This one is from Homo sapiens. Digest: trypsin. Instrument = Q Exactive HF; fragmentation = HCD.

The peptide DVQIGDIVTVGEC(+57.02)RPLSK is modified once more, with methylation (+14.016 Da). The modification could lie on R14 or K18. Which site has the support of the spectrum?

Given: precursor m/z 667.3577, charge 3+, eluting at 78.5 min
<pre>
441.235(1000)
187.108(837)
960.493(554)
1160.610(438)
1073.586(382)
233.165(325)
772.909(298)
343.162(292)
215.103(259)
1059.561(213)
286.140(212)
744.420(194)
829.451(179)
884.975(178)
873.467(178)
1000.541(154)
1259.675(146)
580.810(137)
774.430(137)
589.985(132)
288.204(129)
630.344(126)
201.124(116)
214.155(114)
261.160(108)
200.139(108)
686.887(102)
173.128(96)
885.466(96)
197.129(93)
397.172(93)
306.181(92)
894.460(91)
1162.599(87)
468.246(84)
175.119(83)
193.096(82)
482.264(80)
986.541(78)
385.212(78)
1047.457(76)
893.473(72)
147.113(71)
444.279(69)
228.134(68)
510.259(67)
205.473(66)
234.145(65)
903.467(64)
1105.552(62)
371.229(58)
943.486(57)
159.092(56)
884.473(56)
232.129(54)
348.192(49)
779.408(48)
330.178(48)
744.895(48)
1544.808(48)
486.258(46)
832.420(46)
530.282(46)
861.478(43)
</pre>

The modified residue is R14: DVQIGDIVTVGEC(+57.02)R(+14.02)PLSK. The observation of y1 at 147.113, y2 at 234.145 and y4 at 444.279 is consistent with R14 and inconsistent with K18.

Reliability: very likely, 85%
Fragment ions: y1 = 147.113, y2 = 234.145, y4 = 444.279, y6 = 774.430, y7 = 903.467, y8 = 960.493, y9 = 1059.561, y9²⁺ = 530.282, y10 = 1160.610, y10²⁺ = 580.810, y11 = 1259.675, y11²⁺ = 630.344, y12²⁺ = 686.887, y14 = 1544.808, y14²⁺ = 772.909, y15²⁺ = 829.451, y16²⁺ = 893.473, b2 = 215.103, b3 = 343.162, y7-H2O = 885.466, y16-H2O²⁺ = 884.473, a2 = 187.108, int. VT-CO = 173.128, int. VQ-CO = 200.139, int. VT = 201.124, int. VQ = 228.134, int. IGD = 286.140